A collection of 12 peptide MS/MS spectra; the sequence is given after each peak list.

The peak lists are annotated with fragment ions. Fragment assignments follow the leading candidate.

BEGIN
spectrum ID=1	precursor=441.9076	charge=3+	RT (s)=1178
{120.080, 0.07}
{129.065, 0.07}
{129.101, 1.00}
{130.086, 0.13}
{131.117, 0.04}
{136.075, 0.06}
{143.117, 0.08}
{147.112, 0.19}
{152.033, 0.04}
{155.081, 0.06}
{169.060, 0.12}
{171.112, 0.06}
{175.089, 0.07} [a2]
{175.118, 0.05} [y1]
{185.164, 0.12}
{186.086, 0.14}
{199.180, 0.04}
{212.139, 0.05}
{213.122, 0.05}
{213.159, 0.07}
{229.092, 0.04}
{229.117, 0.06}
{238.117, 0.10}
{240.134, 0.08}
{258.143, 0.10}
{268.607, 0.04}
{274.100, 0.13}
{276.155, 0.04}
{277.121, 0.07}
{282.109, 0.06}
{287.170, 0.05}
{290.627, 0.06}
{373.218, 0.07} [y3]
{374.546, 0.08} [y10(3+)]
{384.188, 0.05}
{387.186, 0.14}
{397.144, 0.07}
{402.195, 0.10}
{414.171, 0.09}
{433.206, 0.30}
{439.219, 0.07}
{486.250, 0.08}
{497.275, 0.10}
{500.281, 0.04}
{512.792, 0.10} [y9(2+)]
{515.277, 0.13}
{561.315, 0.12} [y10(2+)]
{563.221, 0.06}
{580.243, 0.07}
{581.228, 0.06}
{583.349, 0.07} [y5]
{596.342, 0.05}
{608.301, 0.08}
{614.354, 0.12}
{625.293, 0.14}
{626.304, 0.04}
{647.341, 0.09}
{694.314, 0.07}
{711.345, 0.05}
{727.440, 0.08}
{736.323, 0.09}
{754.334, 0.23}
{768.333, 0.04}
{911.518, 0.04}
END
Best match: MAPPSEKPLPTR [good]
Precursor error: -0.5 ppm; Source protein: Kinesin-like protein (KLP-7, Q8MYB5); Location: 188-199; Measured neutral mass: 1322.701 Da

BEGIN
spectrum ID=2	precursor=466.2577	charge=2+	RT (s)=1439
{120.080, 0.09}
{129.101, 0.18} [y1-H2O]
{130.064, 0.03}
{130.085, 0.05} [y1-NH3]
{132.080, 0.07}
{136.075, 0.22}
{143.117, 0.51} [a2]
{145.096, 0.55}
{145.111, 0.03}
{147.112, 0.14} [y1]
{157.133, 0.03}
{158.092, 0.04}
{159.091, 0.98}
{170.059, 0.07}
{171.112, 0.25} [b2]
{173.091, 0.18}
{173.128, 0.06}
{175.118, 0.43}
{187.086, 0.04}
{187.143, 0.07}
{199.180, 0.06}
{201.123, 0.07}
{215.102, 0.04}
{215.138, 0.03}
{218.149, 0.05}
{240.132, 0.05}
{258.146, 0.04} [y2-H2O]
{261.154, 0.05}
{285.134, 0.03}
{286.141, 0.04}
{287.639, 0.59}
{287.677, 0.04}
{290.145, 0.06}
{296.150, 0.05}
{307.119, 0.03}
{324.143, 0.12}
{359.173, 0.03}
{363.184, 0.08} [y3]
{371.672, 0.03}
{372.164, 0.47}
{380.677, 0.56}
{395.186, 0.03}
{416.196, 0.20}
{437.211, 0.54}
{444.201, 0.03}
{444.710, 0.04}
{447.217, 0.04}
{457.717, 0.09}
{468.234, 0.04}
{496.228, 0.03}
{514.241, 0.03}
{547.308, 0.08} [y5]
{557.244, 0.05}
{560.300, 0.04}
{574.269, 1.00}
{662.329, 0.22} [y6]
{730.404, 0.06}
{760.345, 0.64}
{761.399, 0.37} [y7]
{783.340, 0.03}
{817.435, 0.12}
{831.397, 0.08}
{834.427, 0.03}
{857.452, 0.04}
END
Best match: AVVDALSEK [firm]
Precursor error: -1.5 ppm; Measured neutral mass: 930.501 Da

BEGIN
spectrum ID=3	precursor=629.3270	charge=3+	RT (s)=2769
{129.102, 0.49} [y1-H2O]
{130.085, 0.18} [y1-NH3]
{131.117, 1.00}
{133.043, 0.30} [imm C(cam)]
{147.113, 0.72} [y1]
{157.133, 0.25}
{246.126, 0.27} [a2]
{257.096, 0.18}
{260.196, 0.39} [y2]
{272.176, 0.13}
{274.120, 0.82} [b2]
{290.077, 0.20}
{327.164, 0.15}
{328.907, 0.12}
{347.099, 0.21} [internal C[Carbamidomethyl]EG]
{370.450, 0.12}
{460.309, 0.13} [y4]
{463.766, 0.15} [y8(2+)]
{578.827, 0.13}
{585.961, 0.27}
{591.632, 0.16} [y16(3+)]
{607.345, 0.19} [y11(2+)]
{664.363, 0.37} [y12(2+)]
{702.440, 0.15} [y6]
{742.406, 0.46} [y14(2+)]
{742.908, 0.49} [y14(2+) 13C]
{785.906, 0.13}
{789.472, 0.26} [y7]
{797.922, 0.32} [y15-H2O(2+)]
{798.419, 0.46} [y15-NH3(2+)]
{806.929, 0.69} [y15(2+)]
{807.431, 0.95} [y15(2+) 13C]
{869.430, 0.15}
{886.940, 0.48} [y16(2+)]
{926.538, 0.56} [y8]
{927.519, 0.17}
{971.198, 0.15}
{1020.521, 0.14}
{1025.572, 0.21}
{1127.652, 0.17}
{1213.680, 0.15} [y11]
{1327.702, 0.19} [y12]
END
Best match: LC[Carbamidomethyl]EGVNSTVHSLETVLK [firm]
Precursor error: -1.2 ppm; Source protein: CCR4-NOT transcription complex subunit 11 (ntl-11, Q9NA34); Location: 458-474; Measured neutral mass: 1884.959 Da

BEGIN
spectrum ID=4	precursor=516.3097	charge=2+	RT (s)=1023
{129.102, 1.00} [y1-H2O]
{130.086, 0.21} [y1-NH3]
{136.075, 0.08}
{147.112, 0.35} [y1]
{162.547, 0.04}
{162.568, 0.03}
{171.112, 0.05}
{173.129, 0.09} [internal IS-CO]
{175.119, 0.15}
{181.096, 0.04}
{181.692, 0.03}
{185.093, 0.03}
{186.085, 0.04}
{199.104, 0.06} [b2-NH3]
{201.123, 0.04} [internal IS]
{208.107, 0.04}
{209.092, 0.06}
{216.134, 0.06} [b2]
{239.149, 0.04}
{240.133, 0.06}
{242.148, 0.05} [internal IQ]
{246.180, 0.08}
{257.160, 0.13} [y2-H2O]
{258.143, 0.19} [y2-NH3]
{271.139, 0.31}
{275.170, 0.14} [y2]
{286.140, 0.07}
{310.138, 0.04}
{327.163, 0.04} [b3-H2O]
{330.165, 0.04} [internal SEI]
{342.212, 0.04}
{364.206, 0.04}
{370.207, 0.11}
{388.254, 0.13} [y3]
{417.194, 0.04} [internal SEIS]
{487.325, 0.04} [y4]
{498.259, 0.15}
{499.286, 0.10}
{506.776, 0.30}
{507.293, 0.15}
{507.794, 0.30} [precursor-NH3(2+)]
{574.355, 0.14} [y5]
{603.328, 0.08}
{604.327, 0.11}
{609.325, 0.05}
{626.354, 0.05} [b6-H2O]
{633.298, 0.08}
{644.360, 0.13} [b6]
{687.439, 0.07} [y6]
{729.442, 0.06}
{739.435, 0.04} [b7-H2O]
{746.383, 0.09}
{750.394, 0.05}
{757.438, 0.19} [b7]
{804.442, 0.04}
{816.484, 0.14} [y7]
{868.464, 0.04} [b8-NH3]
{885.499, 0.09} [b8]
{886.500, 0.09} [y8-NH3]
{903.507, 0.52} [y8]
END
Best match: KSEISVIQK [firm]
Precursor error: +2.5 ppm; Source protein: TOG domain-containing protein (gcn-1, B3CJ34); Location: 336-344; Measured neutral mass: 1030.605 Da

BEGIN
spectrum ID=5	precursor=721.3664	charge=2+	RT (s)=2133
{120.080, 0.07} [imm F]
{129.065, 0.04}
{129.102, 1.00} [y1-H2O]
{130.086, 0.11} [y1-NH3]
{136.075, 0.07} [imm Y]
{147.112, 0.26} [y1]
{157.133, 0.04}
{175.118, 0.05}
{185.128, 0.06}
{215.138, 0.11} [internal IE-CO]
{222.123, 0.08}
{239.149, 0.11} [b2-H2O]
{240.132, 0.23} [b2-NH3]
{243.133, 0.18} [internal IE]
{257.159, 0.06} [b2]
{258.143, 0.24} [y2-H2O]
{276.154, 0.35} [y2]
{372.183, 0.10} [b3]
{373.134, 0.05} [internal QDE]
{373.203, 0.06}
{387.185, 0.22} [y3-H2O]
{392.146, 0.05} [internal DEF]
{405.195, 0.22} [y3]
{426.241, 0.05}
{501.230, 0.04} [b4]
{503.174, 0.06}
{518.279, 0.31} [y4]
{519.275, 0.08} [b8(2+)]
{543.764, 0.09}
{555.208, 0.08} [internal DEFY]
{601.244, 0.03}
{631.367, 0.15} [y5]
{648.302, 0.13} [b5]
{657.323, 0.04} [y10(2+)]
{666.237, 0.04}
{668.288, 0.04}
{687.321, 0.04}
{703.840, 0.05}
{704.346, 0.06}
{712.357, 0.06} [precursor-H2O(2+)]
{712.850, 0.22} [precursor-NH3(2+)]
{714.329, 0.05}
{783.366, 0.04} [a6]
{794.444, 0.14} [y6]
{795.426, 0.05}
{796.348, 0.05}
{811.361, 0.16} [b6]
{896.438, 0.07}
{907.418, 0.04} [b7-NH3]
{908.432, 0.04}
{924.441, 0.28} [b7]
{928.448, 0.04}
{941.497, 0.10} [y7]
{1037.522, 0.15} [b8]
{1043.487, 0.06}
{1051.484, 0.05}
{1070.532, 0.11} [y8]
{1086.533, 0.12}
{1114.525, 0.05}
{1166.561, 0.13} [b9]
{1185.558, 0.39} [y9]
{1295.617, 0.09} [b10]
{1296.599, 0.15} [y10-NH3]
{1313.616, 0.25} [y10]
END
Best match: KQDEFYIIEEK [firm]
Precursor error: +3.2 ppm; Measured neutral mass: 1440.718 Da

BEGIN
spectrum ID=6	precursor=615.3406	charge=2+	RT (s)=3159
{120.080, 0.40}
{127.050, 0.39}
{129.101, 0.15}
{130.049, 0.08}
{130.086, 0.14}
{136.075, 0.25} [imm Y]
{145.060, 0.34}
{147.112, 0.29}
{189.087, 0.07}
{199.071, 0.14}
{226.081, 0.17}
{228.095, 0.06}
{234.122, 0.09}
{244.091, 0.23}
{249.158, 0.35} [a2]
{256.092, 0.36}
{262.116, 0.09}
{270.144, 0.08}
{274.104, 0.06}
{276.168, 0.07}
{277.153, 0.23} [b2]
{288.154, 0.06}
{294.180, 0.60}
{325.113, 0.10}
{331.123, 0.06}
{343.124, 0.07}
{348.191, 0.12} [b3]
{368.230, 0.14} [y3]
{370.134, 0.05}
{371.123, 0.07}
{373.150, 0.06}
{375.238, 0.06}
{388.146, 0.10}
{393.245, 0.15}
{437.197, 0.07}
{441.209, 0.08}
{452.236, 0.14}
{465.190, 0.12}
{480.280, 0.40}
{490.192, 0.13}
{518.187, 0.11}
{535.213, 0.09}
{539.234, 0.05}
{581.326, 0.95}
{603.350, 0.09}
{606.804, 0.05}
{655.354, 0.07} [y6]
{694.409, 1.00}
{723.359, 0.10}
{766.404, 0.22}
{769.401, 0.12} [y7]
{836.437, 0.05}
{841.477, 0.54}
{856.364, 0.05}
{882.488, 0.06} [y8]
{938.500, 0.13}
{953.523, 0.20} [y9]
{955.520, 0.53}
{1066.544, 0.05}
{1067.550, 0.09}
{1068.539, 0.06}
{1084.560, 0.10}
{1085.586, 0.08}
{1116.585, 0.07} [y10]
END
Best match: IYALNMGVHIV [good]
Precursor error: +2.3 ppm; Source protein: DUF7596 domain-containing protein (C01B10.11, Q3Y3Z9); Location: 294-304; Measured neutral mass: 1228.667 Da

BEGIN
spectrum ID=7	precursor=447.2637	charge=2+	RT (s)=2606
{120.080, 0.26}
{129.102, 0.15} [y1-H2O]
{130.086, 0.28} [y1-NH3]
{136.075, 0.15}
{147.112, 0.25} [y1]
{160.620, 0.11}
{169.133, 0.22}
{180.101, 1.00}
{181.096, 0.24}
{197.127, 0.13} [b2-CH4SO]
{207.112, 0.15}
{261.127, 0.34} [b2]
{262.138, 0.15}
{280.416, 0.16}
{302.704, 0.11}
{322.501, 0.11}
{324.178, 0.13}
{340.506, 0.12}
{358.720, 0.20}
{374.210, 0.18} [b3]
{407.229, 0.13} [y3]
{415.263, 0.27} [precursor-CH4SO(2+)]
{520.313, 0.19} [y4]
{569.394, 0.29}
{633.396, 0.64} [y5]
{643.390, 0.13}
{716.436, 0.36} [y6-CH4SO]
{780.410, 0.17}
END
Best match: LM[Oxidation]LLM[Oxidation]LK [firm]
Precursor error: +0.3 ppm; Source protein: Calponin-homology (CH) domain-containing protein (aspm-1, O17666); Location: 1116-1122; Measured neutral mass: 892.513 Da

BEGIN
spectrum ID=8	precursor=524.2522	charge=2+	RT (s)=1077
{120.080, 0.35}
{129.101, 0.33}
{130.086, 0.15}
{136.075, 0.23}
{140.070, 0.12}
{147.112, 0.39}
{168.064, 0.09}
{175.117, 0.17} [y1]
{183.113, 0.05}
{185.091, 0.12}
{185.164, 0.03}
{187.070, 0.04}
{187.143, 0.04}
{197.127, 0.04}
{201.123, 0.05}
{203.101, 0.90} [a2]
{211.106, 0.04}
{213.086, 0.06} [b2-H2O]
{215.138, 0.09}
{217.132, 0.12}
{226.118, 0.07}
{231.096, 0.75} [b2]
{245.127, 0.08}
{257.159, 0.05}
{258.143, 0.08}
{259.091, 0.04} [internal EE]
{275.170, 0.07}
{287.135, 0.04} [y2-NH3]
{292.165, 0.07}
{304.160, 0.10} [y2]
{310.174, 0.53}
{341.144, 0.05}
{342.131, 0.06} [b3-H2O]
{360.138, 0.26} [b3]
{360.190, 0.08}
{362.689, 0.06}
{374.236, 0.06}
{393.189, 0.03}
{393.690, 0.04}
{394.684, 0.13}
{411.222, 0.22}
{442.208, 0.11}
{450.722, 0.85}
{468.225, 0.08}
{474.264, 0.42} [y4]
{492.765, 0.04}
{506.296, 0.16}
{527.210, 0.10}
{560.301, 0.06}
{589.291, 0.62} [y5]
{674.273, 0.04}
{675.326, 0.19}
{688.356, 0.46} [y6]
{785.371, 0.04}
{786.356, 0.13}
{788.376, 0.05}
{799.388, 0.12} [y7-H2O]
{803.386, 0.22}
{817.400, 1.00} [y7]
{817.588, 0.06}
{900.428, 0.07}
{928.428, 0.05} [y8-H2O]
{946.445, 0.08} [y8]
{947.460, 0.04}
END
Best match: TEEVDGIER [firm]
Precursor error: +1.7 ppm; Measured neutral mass: 1046.490 Da

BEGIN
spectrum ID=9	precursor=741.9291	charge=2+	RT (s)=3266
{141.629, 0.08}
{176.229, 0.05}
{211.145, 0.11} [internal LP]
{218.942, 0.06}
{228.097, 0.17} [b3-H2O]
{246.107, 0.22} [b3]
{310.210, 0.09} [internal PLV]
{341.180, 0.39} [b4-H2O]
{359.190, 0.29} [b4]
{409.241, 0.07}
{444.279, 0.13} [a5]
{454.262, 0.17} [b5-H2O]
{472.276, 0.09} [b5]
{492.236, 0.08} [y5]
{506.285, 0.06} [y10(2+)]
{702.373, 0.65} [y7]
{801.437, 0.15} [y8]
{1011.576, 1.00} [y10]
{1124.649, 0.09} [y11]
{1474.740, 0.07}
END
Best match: SGTLLPLVPLGNSSK [good]
Precursor error: -1.1 ppm; Source protein: Pleiotropic regulator 1 (plrg-1, G5EEL2); Location: 134-148; Measured neutral mass: 1481.844 Da

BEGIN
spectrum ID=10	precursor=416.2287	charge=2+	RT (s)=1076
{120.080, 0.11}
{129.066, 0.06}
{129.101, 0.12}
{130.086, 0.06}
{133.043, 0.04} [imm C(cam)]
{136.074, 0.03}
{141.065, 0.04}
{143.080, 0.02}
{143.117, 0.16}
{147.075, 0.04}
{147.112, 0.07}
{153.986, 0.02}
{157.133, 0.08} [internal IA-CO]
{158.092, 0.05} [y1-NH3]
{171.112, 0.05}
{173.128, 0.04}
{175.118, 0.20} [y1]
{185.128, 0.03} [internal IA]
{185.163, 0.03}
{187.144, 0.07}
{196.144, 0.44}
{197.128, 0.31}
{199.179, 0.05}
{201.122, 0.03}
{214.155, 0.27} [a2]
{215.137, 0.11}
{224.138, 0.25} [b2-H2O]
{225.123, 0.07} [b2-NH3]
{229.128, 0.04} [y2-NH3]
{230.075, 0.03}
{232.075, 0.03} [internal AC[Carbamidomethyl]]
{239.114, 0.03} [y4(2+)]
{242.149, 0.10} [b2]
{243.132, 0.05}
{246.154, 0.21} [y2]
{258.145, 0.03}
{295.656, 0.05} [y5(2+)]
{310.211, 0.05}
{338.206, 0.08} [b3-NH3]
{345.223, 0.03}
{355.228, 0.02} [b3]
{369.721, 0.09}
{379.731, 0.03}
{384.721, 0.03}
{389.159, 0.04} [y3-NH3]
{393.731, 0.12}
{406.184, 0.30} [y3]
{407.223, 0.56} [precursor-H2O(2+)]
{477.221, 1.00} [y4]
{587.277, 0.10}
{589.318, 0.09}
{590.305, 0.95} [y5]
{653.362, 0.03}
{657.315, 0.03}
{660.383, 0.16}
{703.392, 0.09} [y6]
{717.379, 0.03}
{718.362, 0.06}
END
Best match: QLIAC[Carbamidomethyl]AR [firm]
Precursor error: -0.5 ppm; Source protein: Arf-GAP domain-containing protein (git-1, Q19467); Location: 136-142; Measured neutral mass: 830.443 Da

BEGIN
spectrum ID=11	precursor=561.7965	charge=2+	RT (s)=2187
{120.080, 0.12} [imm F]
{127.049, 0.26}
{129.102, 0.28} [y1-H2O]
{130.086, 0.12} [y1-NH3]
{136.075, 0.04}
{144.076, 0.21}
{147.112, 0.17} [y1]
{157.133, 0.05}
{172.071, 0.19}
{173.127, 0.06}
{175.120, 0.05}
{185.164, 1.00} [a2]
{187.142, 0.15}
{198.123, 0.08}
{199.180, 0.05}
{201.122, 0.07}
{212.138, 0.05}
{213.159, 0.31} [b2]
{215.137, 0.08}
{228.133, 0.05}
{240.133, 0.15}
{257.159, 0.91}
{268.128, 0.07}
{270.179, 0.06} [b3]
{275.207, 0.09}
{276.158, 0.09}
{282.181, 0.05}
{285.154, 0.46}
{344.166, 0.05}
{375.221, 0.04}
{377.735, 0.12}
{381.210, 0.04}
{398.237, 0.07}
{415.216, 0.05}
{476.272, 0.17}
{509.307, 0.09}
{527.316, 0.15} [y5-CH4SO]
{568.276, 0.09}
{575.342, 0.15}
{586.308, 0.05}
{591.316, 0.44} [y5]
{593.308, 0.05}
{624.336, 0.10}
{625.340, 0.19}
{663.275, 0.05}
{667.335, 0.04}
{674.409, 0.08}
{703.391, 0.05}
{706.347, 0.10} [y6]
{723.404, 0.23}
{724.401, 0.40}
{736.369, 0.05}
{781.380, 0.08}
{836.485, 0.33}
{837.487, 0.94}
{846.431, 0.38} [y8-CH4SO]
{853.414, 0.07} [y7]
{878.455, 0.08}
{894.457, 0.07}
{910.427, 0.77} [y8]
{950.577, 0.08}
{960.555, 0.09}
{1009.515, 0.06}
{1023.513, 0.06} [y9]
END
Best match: VIGFDPM[Oxidation]VTK [firm]
Precursor error: -0.6 ppm; Source protein: D-3-phosphoglycerate dehydrogenase (phdh-1, O17626); Location: 171-180; Measured neutral mass: 1121.578 Da

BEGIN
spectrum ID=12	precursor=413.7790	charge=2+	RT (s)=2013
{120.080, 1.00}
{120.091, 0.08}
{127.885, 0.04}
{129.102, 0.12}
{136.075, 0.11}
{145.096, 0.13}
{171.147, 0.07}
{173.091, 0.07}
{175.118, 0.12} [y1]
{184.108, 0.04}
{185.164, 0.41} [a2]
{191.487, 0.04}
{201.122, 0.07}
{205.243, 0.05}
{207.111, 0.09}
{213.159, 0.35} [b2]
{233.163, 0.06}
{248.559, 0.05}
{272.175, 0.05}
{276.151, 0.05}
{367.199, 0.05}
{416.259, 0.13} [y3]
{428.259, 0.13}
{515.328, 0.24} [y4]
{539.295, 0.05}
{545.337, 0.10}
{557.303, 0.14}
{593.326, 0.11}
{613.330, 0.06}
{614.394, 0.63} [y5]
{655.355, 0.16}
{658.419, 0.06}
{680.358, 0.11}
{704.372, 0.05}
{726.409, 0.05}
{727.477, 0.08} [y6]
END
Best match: VLVVLQR [firm]
Precursor error: -0.2 ppm; Source protein: UBC core domain-containing protein (ubc-19, Q9U1U4); Location: 125-131; Measured neutral mass: 825.543 Da

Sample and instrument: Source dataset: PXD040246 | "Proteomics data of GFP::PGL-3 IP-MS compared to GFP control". Species: Caenorhabditis elegans. Recorded for this sample: material: embryos; treatment: heat stress (26 °C); extract: GFP-Trap immunoprecipitation. Protein digestion was performed with trypsin. Acquisition details: instrument Orbitrap Exploris 480, fragmentation HCD.